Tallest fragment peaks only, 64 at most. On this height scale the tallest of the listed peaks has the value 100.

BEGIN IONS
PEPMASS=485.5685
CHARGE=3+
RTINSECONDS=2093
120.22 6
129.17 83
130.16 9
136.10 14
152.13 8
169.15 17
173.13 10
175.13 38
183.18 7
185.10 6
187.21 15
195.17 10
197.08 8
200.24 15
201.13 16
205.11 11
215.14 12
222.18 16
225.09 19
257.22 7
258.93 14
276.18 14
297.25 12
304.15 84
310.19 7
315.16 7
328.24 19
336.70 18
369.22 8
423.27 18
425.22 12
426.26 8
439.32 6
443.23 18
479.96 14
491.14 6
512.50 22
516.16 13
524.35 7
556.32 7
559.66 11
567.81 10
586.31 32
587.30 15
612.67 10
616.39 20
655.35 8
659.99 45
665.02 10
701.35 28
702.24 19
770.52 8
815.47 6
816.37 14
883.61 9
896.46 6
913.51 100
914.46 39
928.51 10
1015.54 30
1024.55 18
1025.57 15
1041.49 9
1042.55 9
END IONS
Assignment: VDAKQPDDYFTR
Chance of being right: 0.99
Modified residues: none
Backbone bonds with an ion: 9 of 11
Species: Mycolicibacterium smegmatis
Annotation:
- 175.13: y1
- 276.18: y2
- 423.27: y3
- 586.31: y4
- 701.35: y5
- 816.37: y6
- 913.51: y7
- 1041.49: y8
- 215.14: b2
- 896.46: y7-17
- 197.08: b2-18
- 524.35: b5-18
- 187.21: a2
- 120.22: F immonium
- 136.10: Y immonium
- 587.30: y4 13C
- 914.46: y7 13C

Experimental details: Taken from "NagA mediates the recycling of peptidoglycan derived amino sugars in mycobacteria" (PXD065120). Sample organism: Mycolicibacterium smegmatis. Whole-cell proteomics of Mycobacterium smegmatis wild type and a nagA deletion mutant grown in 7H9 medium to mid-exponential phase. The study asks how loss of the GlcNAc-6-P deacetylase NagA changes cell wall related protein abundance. Digested with trypsin. Measured on Orbitrap Fusion. MS2 resolution: low (0.5 m/z tolerance).